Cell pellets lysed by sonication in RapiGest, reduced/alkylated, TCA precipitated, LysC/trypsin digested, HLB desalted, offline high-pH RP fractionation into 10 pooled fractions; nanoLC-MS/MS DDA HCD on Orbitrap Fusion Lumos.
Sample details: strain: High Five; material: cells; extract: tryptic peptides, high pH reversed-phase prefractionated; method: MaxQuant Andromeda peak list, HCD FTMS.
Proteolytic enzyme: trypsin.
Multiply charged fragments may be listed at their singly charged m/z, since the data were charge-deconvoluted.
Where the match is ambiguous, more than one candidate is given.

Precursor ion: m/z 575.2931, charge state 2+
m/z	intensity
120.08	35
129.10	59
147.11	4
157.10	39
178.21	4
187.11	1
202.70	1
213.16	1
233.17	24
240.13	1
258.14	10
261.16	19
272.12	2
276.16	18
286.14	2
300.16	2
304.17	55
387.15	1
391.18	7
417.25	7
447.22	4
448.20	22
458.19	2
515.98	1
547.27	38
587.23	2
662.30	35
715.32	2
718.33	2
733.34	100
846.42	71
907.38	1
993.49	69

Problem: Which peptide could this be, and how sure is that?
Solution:
1) [Carbamyl]-IFIADVGDEK, probability 0.85

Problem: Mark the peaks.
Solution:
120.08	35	imm F
129.10	59	a1
147.11	4	y1
157.10	39	b1
178.21	4	none
187.11	1	none
202.70	1	none
213.16	1	none
233.17	24	internal FI-CO
240.13	1	none
258.14	10	y2-H2O
261.16	19	internal FI
272.12	2	internal DVG
276.16	18	y2
286.14	2	internal ADV
300.16	2	internal IAD
304.17	55	b2
387.15	1	internal DVGD
391.18	7	y3
417.25	7	b3
447.22	4	internal FIAD
448.20	22	y4
458.19	2	none
515.98	1	none
547.27	38	y5
587.23	2	none
662.30	35	y6
715.32	2	y7-H2O
718.33	2	none
733.34	100	y7
846.42	71	y8
907.38	1	none
993.49	69	y9

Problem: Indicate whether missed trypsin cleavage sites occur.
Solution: It has none.

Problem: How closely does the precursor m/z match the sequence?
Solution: With a calculated m/z of 575.2930, the error comes to +0.3 ppm.

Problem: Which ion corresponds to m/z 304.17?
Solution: That's b2 at m/z 304.17, in other words the first 2 residues (IF), charge 1+.